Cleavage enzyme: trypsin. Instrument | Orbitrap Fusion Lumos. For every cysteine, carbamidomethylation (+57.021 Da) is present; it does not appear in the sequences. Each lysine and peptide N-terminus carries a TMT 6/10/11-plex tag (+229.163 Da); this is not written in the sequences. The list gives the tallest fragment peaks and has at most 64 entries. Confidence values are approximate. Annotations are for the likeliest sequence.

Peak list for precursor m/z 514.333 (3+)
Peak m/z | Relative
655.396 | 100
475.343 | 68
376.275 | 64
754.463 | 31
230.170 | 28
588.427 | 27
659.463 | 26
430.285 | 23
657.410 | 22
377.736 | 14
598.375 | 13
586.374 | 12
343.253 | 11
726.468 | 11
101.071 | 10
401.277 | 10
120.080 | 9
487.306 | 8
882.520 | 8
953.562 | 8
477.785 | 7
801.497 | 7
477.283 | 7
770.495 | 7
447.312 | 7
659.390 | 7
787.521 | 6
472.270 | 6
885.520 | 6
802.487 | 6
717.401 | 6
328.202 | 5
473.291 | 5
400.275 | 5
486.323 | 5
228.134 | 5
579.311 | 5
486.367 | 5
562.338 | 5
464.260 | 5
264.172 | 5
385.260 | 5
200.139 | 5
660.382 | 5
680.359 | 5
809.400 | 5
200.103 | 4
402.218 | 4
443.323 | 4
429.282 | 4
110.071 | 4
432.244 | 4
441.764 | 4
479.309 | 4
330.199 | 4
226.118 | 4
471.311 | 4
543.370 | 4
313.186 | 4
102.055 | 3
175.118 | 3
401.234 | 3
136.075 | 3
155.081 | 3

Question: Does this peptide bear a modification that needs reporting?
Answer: No, nothing to report.

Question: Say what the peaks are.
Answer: imm. Q = 101.071, internal QA = 200.103, internal VQ-CO = 200.139, internal PAG = 226.118, internal VQ = 228.134, tag ion = 230.170, internal QAL = 313.186, b1 = 343.253, y1 = 376.275, b2 = 430.285, y2 = 475.343, y3 = 588.427, b4 = 598.375, b5 = 655.396, y4 = 659.463, a6 = 726.468, b6 = 754.463, y5-NH3 = 770.495, y5 = 787.521, b7 = 882.520, b8 = 953.562

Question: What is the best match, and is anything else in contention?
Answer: LSPAGVQALVK
Confidence: 99%
Also possible: n/a